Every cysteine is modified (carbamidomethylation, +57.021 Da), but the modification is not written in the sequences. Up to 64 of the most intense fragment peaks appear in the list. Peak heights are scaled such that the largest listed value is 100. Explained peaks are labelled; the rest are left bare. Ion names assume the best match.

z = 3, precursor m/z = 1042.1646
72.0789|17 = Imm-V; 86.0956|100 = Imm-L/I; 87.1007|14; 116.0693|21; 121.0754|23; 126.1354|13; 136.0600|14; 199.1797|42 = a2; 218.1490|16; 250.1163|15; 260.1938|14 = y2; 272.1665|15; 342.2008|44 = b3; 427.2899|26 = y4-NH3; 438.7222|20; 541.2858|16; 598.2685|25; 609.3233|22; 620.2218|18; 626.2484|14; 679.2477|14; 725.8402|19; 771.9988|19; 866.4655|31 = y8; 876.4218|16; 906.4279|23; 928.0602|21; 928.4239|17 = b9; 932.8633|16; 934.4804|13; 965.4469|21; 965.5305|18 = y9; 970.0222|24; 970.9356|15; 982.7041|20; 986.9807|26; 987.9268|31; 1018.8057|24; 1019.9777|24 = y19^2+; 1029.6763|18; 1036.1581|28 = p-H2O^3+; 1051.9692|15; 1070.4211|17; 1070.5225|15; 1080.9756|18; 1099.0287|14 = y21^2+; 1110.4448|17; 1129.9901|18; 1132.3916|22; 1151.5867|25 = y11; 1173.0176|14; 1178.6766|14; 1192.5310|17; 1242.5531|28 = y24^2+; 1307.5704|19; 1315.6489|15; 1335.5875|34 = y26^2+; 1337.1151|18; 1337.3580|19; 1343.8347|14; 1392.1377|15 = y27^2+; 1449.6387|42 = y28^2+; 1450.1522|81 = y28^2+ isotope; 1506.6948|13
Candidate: LIDLGEGDDASVEGGFVNYGEVDGSYALIK + a sodium ion in place of a proton (+21.982 Da) (site open)
Certainty: 0.40

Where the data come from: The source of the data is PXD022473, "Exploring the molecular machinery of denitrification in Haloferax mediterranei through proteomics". Sampled organism(s): Haloferax mediterranei ATCC 33500. Conditions of this sample: strain: R-4 (ATCC 33500); material: membrane fraction (detergent micelles); genotype: wild type; treatment: anaerobic with 50 mM nitrate (denitrifying); time: 6 days anaerobic incubation; medium: 20% salt water with 0.5% yeast extract; extract: Triton X-100 solubilised membrane proteins; method: reversed-phase peptide LC, positive ESI QTOF, Auto MS/MS. The proteins underwent trypsin digestion. The spectra were recorded with CID fragmentation.